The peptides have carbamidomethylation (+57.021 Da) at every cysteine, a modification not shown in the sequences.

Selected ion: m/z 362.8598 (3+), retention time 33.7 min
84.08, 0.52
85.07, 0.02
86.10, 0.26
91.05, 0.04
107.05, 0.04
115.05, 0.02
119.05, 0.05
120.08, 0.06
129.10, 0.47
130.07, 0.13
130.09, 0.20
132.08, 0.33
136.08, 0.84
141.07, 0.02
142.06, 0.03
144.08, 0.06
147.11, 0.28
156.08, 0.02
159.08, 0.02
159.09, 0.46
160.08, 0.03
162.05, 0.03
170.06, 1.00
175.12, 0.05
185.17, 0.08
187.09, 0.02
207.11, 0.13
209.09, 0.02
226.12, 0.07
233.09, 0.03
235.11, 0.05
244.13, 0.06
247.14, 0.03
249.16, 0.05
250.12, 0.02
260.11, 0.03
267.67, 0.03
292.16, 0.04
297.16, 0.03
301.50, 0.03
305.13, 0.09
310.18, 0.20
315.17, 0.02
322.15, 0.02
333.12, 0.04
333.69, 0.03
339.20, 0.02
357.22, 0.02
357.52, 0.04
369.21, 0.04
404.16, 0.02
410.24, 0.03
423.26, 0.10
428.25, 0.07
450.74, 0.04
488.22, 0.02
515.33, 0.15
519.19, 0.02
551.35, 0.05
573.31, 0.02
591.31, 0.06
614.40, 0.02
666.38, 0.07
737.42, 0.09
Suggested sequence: WYADKLYK 99%
PTMs: none; Elemental formula: C54H75N11O13; Share of listed intensity explained: 54%; Backbone bonds with an ion: 7 of 7; Protein: Small ribosomal subunit protein uS3 (rpsC, A0ABY6ID65); Protein positions: 22-29; Neutral mass: 1085.558 Da; Order taken from the database: none
Assignments:
mz,ion
84.08,immonium K-NH3
86.10,immonium L/I
129.10,y1-H2O
130.09,y1-NH3
136.08,immonium Y
147.11,y1
159.09,immonium W
267.67,y4-NH3^2
292.16,y2-H2O
310.18,y2
322.15,a2
333.69,y5^2
369.21,y6^2
423.26,y3
428.25,ADKL internal
450.74,y7^2
551.35,y4
666.38,y5
737.42,y6

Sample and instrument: organism=Streptomyces peucetius subsp. caesius. enzyme=trypsin. The fragmentation method was HCD, and the measurements were made on Q Exactive HF.